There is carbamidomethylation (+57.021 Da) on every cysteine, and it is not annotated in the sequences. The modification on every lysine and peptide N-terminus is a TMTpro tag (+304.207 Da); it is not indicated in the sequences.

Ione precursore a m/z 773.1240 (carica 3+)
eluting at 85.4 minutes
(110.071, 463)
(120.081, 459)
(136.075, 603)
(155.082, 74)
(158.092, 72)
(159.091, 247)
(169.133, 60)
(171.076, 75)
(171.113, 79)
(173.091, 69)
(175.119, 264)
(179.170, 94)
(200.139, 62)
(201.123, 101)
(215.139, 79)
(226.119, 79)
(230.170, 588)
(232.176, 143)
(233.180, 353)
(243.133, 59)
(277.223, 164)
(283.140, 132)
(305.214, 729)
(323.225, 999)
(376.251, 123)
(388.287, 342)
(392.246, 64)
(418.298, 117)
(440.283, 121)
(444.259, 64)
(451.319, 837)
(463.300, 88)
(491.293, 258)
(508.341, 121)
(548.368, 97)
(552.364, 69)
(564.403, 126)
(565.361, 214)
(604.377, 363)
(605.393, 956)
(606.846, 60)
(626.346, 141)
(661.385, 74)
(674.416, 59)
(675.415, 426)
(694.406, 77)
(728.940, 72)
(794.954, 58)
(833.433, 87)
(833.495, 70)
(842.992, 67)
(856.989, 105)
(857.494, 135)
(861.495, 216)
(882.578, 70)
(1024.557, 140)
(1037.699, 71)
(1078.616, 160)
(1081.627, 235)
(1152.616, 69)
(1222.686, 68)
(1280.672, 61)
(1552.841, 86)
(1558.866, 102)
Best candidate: WLAWYQQKPGK (confidence 99%)
Modifications: only the fixed ones
Share of listed intensity explained: 44%
Bond coverage: 10 of 10
Observed mass: 2316.350 Da
Termini: one end was not made by the enzyme
Assigned peaks: 451.319 [y1] | 508.341 [y2] | 605.393 [y3] | 1037.699 [y4] | 728.940 [y7++] | 857.494 [y9++] | 491.293 [b1] | 604.377 [b2] | 675.415 [b3] | 861.495 [b4] | 1024.557 [b5] | 1152.616 [b6] | 1280.672 [b7] | 856.989 [b8++] | 463.300 [a1] | 833.495 [a4] | 136.075 [immonium Y] | 159.091 [immonium W] | 305.214 [cleaved tag]

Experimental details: Sample species: Homo sapiens. The proteins were cleaved with trypsin. Fragmentation was carried out by HCD, with Orbitrap Exploris 480 as the instrument.